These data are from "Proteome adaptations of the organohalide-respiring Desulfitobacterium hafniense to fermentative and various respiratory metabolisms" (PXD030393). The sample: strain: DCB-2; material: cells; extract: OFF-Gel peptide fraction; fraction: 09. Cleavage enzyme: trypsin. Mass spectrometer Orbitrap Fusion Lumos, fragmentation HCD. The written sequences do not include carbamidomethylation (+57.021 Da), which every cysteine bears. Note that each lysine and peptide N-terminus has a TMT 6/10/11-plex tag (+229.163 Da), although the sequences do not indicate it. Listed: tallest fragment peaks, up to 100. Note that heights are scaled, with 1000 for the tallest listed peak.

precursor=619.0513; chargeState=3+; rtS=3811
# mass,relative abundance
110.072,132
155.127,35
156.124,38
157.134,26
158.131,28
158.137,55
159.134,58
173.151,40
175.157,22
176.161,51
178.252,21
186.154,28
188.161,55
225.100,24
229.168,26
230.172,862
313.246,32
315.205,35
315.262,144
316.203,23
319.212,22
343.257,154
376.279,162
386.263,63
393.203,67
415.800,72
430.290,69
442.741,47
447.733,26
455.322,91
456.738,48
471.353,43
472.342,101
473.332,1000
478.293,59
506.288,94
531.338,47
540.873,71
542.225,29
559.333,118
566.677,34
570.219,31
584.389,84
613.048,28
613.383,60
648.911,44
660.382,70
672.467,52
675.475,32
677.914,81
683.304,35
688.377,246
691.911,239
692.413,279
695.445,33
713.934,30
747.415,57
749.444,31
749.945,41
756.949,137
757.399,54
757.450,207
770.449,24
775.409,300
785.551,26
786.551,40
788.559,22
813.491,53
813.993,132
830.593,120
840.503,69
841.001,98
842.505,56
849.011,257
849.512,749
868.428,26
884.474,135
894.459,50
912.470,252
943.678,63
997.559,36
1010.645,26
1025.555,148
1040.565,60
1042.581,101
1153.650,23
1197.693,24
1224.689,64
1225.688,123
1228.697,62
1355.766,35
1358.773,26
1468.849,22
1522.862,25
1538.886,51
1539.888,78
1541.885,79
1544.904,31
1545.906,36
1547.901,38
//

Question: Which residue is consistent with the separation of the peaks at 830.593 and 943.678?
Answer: Subtraction gives 113.085, which matches the residue mass of leucine or isoleucine (L/I) (113.084).

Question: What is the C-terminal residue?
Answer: Lysine, K.

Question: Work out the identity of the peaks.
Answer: 473.332 (y2+), 230.172 (whole tag), 775.409 (b5+), 692.413 (b8++ iso1), 912.470 (b6+), 688.377 (b4+), 691.911 (b8++), 757.450 (y9++ iso1), 376.279 (y1+), 343.257 (b1+), 1025.555 (b7+), 315.262 (a1+), 756.949 (y9++), 884.474 (a6+), 110.072 (immonium H), 830.593 (y3+), 559.333 (b3+), 472.342 (y4++), 455.322 (y2-H2O+), 584.389 (y6++), 415.800 (y3++), 540.873 (y5++), 660.382 (a4+), 430.290 (b2+), 943.678 (y4+), 613.383 (parent-H2O+++ iso1), 747.415 (a5+), 757.399 (b5-H2O+), 894.459 (b6-H2O+), 456.738 (b6++), 531.338 (a3+), 648.911 (y7++), 471.353 (internal-LK), 997.559 (a7+), 695.445 (internal-SHLK), 613.048 (parent-H2O+++), 447.733 (b6-H2O++), 225.100 (internal-SH)

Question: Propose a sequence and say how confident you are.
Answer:
1. ISEESHLKPK (0.99)

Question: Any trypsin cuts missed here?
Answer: No missed sites.

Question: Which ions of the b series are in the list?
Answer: b1, b2, b3, b4, b5, b6, b7 and b8.